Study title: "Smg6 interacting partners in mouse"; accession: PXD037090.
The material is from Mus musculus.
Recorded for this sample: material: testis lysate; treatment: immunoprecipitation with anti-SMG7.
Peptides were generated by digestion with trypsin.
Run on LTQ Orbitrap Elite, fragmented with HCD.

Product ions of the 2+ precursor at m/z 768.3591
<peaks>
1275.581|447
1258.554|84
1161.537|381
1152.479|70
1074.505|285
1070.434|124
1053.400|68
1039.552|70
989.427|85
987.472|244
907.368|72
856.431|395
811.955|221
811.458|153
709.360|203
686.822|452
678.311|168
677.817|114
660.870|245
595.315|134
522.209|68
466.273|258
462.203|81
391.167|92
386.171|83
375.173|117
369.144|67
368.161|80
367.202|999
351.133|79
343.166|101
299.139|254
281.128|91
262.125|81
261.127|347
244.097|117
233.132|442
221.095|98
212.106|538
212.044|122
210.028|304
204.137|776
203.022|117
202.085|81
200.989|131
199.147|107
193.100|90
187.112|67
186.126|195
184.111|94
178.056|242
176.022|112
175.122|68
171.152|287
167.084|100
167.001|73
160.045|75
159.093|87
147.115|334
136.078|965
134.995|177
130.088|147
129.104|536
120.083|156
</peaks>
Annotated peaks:
147.115 y1+ +K
204.137 y2+ +G
367.202 y3+ +Y
466.273 y4+ +V
595.315 y5+ +E
709.360 y6+ +N
856.431 y7+ +F
987.472 y8+ +M
1074.505 y9+ +S
1161.537 y10+ +S
1275.581 y11+ +N
686.822 y12++ +P
261.127 b2+ +YP
375.173 b3+ +N
462.203 b4+ +S
1070.434 b9+
129.104 y1-H2O+
130.088 y1-NH3+
186.126 y2-H2O+
187.112 y2-NH3+
1258.554 y11-NH3+
677.817 y12-H2O++
678.311 y12-NH3++
1152.479 b10-NH3+
233.132 a2+
184.111 internal PN-CO
193.100 internal YG-CO
202.085 internal NS
212.106 internal PN
221.095 internal YG
244.097 internal NE
281.128 internal PNS-H2O
299.139 internal PNS
343.166 internal NEV
386.171 internal PNSS
391.167 internal FNE
522.209 internal MFNE
120.083 immonium F
136.078 immonium Y
Candidate sequences: {"YPNSSMFNEVYGK": "90%"}
Mods: none | Chemical formula: C69H98N16O22S | Error: +17.8 ppm | Taxon: Mus musculus